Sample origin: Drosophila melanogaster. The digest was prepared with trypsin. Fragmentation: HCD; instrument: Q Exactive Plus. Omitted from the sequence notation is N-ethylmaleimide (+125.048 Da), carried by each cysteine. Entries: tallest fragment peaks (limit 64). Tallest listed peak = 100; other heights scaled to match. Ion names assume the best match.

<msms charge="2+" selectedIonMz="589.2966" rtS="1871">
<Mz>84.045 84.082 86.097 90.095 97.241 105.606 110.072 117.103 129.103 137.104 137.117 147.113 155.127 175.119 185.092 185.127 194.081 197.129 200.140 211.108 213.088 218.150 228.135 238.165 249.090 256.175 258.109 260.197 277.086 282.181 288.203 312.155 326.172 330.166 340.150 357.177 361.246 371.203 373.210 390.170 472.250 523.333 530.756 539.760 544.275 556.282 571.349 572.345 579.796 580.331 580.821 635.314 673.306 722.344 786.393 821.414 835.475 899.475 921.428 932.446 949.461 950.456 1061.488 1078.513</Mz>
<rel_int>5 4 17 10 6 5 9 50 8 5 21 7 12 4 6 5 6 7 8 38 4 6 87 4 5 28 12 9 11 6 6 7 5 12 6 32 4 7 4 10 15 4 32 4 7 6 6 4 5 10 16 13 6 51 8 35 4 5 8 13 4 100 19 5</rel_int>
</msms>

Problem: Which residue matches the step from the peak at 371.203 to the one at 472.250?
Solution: The peaks are 101.047 apart, matching threonine (T) with residue mass 101.048.

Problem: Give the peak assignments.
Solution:
mz,ion
84.045,imm E-18
137.117,y1-18
155.127,y1
200.140,a2
211.108,b2-17
228.135,b2
238.165,y2-18
256.175,y2
258.109,int(QE)
340.150,b3-17
357.177,b3
371.203,y3
472.250,y4
530.756,y9-18^2
539.760,y9^2
635.314,y5
722.344,y6
821.414,y7
932.446,y8-18
950.456,y8
1061.488,y9-17
1078.513,y9

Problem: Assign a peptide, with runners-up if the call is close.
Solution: VQEVSYTDTK(+8.01), probability 99%

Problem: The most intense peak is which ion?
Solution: At m/z 950.456 the ion is y8, which denotes the last 8 residues (EVSYTDTK), charge 1+.